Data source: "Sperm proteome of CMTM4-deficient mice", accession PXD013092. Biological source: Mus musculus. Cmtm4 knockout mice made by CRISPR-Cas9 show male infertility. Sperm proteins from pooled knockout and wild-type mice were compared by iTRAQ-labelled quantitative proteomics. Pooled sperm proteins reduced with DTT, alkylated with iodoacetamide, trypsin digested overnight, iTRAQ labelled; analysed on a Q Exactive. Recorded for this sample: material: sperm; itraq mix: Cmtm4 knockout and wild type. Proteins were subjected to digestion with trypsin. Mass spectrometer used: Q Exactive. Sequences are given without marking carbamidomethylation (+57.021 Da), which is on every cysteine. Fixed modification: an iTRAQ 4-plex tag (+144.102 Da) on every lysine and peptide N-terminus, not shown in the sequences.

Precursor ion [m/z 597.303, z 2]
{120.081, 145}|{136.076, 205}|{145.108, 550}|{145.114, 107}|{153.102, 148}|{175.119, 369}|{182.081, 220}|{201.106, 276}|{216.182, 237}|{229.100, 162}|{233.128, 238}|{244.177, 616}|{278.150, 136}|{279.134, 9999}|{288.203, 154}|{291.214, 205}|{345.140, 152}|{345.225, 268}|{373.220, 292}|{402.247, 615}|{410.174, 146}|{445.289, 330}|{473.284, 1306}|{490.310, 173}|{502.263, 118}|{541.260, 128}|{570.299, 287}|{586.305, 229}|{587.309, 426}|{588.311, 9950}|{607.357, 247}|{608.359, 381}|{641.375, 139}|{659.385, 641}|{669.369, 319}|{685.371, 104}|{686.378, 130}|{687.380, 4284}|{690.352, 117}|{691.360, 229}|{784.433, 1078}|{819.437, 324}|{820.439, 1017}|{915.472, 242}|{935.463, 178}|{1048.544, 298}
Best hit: VTGADVPMPY (99%)
Calculated monoisotopic mass: 1192.5920 Da
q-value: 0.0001
Species: Mus musculus
Precursor neutral mass: 1192.591 Da
Cleavage: one end was not made by the enzyme
Peak annotations:
y2: 279.134
b5: 588.311
b6: 687.380
b4: 473.284
b7: 784.433
a6: 659.385
b1: 244.177
b3: 402.247
intact tag: 145.108
a4: 445.289
b6-H2O: 669.369
b5-H2O: 570.299
internal PM-CO: 201.106
b2: 345.225
b8: 915.472
a1: 216.182
y1: 182.081
Imm-Y: 136.076
internal PM: 229.100
internal TGAD: 345.140
y3: 410.174